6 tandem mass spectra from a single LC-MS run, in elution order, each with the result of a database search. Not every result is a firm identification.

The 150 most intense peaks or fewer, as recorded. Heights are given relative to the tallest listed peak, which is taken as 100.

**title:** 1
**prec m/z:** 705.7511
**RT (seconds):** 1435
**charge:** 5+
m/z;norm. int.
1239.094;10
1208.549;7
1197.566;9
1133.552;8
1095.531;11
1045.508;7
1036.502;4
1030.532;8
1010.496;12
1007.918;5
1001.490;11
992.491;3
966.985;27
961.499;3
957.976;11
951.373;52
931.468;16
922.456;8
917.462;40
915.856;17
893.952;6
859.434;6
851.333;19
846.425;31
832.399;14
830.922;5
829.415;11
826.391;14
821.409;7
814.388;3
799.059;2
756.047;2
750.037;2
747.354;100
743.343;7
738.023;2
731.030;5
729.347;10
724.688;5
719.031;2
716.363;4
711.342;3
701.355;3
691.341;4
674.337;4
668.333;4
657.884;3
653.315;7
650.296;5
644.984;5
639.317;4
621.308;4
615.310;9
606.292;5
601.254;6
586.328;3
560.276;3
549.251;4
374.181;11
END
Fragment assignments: 747.354 y7 | 917.462 y9 | 846.425 y8 | 966.985 b18²⁺ | 931.468 b17²⁺ | 832.399 y17²⁺ | 1010.496 b19²⁺ | 1001.490 b19-H2O²⁺ | 1095.531 b21-H2O²⁺ | 374.181 y7²⁺ | 957.976 b18-H2O²⁺ | 1239.094 b24-H2O²⁺ | 729.347 y7-H2O | 1197.566 b23²⁺ | 1030.532 y10 | 922.456 b17-H2O²⁺ | 1045.508 b20-NH3²⁺ | 859.434 b15²⁺ | 893.952 b16-H2O²⁺ | 830.922 b14²⁺ | 650.296 y6 | 644.984 b18³⁺ | 621.308 b17³⁺ | 716.363 b12²⁺ | 549.251 y5
Peptide candidates:
1) EWKPKPVVN(+0.98)HNTTQGSGASSTGETLAVPTEASDK (40%)
2) EWKPKPVVNHN(+0.98)TTQGSGASSTGETLAVPTEASDK (35%)
The peaks do not settle the modification site.

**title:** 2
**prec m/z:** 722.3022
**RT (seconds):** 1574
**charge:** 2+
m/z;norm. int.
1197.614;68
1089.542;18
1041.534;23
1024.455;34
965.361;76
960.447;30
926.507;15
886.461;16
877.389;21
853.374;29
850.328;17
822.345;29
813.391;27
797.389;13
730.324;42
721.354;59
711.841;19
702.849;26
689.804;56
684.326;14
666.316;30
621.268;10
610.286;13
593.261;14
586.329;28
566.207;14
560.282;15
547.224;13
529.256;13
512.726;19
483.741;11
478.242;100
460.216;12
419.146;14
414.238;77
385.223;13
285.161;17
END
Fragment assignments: 478.242 y4 | 414.238 y4-CH4SO | 965.361 b8 | 689.804 p-CH4SO²⁺ | 730.324 y6 | 1024.455 y8 | 822.345 a7 | 813.391 y7-CH4SO | 877.389 y7 | 512.726 y8²⁺ | 850.328 b7 | 419.146 b4 | 566.207 b5 | 593.261 y5 | 460.216 y4-H2O
Peptide candidates:
1) DSSEFFHDPSM(+15.99)K isolated at M+1 (85%)
Mods: oxidation on M11 | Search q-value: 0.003

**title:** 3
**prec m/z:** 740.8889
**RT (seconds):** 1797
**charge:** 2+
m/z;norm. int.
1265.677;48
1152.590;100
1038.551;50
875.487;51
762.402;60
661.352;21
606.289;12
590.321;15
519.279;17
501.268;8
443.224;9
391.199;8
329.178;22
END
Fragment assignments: 1152.590 y11 | 762.402 y8 | 875.487 y9 | 1038.551 y10 | 1265.677 y12 | 329.178 b3 | 661.352 y7 | 519.279 y5 | 590.321 y6 | 606.289 b5 | 443.224 b4 | 391.199 internal-LNY | 501.268 y5-H2O
Peptide candidates:
1) NTLNYLTAASAVKD (99%)
Mods: none | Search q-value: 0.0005

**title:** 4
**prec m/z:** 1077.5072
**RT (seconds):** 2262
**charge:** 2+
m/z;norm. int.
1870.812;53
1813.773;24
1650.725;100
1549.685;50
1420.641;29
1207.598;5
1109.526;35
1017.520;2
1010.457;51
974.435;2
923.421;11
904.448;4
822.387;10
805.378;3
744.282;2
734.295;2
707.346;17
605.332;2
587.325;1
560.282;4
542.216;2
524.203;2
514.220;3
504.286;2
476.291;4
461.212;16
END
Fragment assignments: 1650.725 y15 | 1870.812 y17 | 1010.457 y9 | 1549.685 y14 | 1109.526 y10 | 1420.641 y13 | 1813.773 y16 | 707.346 y6 | 461.212 y4 | 923.421 y8 | 822.387 y7 | 560.282 y5 | 476.291 a5 | 605.332 b6 | 504.286 b5 | 587.325 b6-H2O
Peptide candidates:
1) GILGYTED(-18.01)DVVSTDFVGDNR (45%)
2) GILGYTEDD(-18.01)VVSTDFVGDNR (45%)
The peaks do not settle the modification site.

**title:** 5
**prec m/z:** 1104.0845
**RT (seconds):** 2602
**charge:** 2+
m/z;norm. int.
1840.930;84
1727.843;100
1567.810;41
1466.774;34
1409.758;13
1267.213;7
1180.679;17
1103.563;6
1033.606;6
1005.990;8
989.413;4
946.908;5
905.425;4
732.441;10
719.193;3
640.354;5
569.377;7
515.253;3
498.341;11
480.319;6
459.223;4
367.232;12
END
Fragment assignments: 1727.843 y15 | 1840.930 y16 | 1567.810 y14 | 1466.774 y13 | 1180.679 y10 | 1409.758 y12 | 367.232 b3 | 498.341 y4 | 732.441 y6 | 569.377 y5 | 480.319 b4 | 1033.606 y9 | 640.354 b5
Peptide candidates:
1) (+57.02)-VPIIC(+57.02)TGNDFSTLYAPLIR (70%)

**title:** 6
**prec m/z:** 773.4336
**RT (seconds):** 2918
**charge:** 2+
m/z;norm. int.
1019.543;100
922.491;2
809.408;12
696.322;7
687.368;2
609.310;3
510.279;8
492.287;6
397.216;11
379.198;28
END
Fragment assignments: 1019.543 y9 | 809.408 y7 | 510.279 y9²⁺ | 696.322 y6 | 922.491 y8
Peptide candidates:
1) QLATLPILSFEGEK (90%)
Mods: none | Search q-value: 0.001

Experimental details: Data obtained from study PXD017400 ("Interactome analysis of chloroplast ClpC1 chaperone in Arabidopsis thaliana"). This sample is of Arabidopsis thaliana origin. Sample conditions: material: rosette leaf, StrepTactin affinity eluate. Protein digestion was performed with trypsin. Data acquired on Q Exactive.